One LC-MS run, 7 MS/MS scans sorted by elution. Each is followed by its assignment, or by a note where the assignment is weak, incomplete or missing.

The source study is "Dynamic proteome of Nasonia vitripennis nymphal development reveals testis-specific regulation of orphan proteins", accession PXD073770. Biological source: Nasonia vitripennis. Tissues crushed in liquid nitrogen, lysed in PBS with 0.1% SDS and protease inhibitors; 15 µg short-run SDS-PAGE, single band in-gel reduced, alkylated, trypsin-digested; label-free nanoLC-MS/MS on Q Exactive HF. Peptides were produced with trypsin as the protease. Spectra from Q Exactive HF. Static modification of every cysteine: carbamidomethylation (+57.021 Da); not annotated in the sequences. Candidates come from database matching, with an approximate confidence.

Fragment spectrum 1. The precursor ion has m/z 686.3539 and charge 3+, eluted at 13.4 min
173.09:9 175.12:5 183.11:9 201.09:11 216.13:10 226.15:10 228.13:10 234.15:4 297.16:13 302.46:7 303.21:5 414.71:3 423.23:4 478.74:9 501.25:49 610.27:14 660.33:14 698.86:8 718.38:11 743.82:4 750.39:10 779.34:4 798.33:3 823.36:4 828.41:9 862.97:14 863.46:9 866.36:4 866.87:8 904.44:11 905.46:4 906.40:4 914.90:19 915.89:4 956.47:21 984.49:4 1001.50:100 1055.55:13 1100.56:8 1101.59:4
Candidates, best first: {"SKQTSQPAQVPGESAQEKR as its M+1 isotope": 0.99}
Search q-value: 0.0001
Neutral mass: 2056.040 Da (M+1 peak)
Stretches of unproven order: S1-K2, Q3-Q6, P7-A8, G12-E13, S14-E17
Explained peaks:
y9	1001.50
y9^2+	501.25
b9	956.47
b6	660.33
b10	1055.55
internal-QPA	297.16
y6	718.38
y8	904.44
internal-QV	228.13
b2	216.13
b9^2+	478.74
b8	828.41
y10	1100.56
y13^2+	698.86
y2	303.21
y1	175.12
b8^2+	414.71

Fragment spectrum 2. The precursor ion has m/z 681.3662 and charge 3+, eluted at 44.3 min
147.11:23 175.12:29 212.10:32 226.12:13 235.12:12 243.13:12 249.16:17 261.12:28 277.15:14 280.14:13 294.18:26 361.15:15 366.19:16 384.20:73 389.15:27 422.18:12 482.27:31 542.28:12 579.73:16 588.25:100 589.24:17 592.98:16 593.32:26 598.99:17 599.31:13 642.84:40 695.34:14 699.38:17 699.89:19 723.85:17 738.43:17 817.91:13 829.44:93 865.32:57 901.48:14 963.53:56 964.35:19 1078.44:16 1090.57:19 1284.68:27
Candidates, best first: {"VFHPYLPSHPQHELALR as its M+1 isotope": 0.90}
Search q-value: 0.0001
Neutral mass: 2041.077 Da (M+1 peak)
Stretches of unproven order: V1-F2, P4-Y5, P7-H9, P10-Q11, H12-L16
Explained peaks:
y14^2+	829.44
b3	384.20
y8	963.53
y11^2+	642.84
y8^2+	482.27
y1	175.12
y11	1284.68
y12^2+ 13C	699.89
y15^3+	598.99
y6	738.43
y12^2+	699.38
b3-H2O	366.19
y9-NH3^2+	542.28

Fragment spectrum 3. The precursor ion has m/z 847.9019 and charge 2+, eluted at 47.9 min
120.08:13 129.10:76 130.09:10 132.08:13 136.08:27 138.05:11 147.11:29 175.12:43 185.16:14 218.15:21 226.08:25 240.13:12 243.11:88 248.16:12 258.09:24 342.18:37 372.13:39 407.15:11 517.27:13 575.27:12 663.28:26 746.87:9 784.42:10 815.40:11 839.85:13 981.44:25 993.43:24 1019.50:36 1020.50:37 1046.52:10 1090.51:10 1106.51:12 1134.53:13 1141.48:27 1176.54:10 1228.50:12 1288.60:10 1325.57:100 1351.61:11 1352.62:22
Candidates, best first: {"VVNQM[Oxidation]LTEMDGVEGR as its M+1 isotope": 0.50}
Neutral mass: 1693.789 Da (M+1 peak)
Explained peaks:
y1	175.12
y9	993.43
y5	517.27
y10	1106.51
precursor-CH4SO^2+	815.40
b7-H2O	784.42

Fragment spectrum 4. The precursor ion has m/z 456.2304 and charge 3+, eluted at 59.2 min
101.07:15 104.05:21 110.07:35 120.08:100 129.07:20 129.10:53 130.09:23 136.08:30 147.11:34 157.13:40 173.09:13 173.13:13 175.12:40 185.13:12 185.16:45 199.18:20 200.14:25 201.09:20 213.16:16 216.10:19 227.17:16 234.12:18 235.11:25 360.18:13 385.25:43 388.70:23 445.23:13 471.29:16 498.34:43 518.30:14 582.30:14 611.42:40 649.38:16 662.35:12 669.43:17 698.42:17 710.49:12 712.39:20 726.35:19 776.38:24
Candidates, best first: {"TNNFLGHLM[Oxidation]FR as its M+1 isotope": 0.98}
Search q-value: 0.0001
Neutral mass: 1365.669 Da (M+1 peak)
Stretches of unproven order: T1-N2, N3-F4, L8-F10
Explained peaks:
imm(F)	120.08
y1	175.12
imm(H)	110.07
y6	776.38
y6^2+	388.70
imm(M)	104.05
y6-CH4SO	712.39
b2	216.10
y4-CH4SO	518.30
y4	582.30
y7^2+	445.23
y5^2+	360.18

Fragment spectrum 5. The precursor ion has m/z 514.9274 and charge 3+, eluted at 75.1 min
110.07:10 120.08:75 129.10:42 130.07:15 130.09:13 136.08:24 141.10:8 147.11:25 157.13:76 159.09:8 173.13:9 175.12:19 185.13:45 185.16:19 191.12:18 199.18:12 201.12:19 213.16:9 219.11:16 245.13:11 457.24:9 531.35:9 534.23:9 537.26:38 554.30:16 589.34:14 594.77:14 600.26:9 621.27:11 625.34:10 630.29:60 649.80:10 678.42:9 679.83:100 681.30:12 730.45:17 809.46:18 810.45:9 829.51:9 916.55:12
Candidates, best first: {"ALVADGFLICTQGR, carrying a sodium ion in place of a proton (+21.982 Da) at an undetermined site": 0.25}
Neutral mass: 1541.760 Da
Explained peaks:
y12^2+	679.83
a2	157.13
imm(F)	120.08
y11^2+	630.29
b2	185.13
internal-LV-CO	185.16
y1	175.12
y10^2+	594.77
y5	621.27
internal-LV	213.16

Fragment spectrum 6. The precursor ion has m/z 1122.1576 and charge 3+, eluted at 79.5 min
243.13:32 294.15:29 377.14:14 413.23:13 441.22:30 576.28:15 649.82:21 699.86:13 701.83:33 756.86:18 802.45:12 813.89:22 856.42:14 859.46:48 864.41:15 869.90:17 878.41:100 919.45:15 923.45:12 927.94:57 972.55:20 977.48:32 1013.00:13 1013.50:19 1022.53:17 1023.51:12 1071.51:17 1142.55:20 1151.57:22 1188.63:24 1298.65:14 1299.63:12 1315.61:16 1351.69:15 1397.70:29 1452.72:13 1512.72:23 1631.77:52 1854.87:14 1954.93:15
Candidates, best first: {"VGHFPFTHVEFVDNEVVANEDCDDNSQEI as its M+2 isotope": 0.70, "VGHFPFTHVEFVDNEVVANEDCDDN[Deamidated]SQEI as its M+1 isotope": 0.10, "VGHFPFTHVEFVDNEVVAN[Deamidated]EDCDDNSQEI as its M+1 isotope": 0.10}
Either deamidation, or the instrument picked a heavier isotope.
Neutral mass: 3363.451 Da (M+2 peak)
Explained peaks (top candidate):
b15^2+	878.41
b16^2+	927.94
y2-H2O	243.13
b17^2+	977.48
b4	441.22
b12	1397.70
b3	294.15
b13	1512.72
b14^2+	813.89
b10	1151.57
b11^2+	649.82
b18^2+ 13C	1013.50
b13^2+	756.86
b9	1022.53
b15-NH3^2+	869.90
b10^2+	576.28
b11	1298.65
b16	1854.87
a4	413.23
b18^2+	1013.00
b8	923.45

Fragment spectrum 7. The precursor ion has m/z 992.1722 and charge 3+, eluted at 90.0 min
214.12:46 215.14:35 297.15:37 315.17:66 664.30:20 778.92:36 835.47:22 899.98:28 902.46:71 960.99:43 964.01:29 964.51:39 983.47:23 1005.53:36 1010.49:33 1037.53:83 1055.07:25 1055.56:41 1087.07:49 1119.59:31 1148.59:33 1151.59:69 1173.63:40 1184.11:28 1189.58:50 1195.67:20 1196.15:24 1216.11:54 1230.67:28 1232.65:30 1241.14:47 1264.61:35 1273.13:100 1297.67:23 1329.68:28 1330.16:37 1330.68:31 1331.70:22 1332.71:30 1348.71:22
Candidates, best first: {"VNTLNEEVM[Oxidation]QEISTILRDVESNPAVR as its M+2 isotope": 0.90}
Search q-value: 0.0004
Neutral mass: 2973.495 Da (M+2 peak)
Stretches of unproven order: V1-N2, S13-R26
Explained peaks:
y22^2+	1273.13
y18^2+	1037.53
y20^2+	1151.59
b3	315.17
y21^2+	1216.11
y19^2+	1087.07
y22-CH4SO^2+	1241.14
b2	214.12
y19-CH4SO^2+ 13C	1055.56
y17^2+ 13C	964.51
b3-H2O	297.15
y18-CH4SO^2+	1005.53
y14^2+	778.92
internal-TL	215.14
y22-NH3^2+	1264.61
y20-CH4SO^2+	1119.59
y17^2+	964.01
y21-CH4SO^2+	1184.11
y23^2+	1329.68
y16^2+	899.98
y19-CH4SO^2+	1055.07
y23-CH4SO^2+	1297.67
y15^2+	835.47